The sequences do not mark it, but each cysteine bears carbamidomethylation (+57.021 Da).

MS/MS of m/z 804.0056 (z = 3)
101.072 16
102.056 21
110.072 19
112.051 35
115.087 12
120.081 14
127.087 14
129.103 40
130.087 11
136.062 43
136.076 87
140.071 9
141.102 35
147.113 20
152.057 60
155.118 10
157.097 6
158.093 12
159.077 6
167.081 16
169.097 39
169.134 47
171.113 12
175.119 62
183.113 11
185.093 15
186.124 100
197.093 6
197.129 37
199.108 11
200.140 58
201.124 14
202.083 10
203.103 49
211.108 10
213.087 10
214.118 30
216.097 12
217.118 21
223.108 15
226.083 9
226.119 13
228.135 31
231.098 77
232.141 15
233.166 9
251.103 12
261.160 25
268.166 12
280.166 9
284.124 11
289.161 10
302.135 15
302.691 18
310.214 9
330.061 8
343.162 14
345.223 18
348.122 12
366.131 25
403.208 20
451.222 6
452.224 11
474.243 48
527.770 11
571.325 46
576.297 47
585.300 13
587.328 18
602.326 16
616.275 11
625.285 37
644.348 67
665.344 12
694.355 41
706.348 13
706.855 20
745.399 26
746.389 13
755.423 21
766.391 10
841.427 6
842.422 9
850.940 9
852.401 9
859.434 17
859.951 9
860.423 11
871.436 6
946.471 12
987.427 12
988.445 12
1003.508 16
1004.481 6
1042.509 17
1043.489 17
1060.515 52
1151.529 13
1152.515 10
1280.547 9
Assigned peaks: 136.076 Y immonium, 158.093 y1-NH3, 175.119 y1, 202.083 internal-GGS, 214.118 internal-VGG, 223.108 a2, 251.103 b2, 289.161 y2, 343.162 internal-DLN, 348.122 b3-H2O, 366.131 b3, 403.208 y3, 474.243 y4, 587.328 y5, 644.348 y6, 745.399 y7, 841.427 y8-H2O, 842.422 y8-NH3, 859.434 y8, 946.471 y9, 1042.509 y11-H2O, 1043.489 y11-NH3, 1060.515 y11
Candidates:
* YSDLNS(ph)NPS(ph)LVGGSNTGLANNR (confidence 98%)
Formula: C92H150N30O42P2; Theoretical neutral mass: 2408.9999 Da; Mass error: -2.0 ppm; Explained intensity: 28%; Backbone bonds with an ion: 12 of 21; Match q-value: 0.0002; Taxon: Neurospora crassa; Measured neutral mass: 2408.995 Da; Residues whose order the peaks leave open: Y1-S2, L4-V11

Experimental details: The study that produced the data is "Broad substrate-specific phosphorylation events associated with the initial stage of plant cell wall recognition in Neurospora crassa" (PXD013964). Source species: Neurospora crassa. Conditions of this sample: strain: FGSC 2489; genotype: wild type; medium: Vogel's salts, pre-grown on 2% sucrose; treatment: glucomannodextrins; dose: 2 mM; time: 2 minute; extract: IMAC phosphopeptide enrichment. Digestion: trypsin. Recorded on Q Exactive.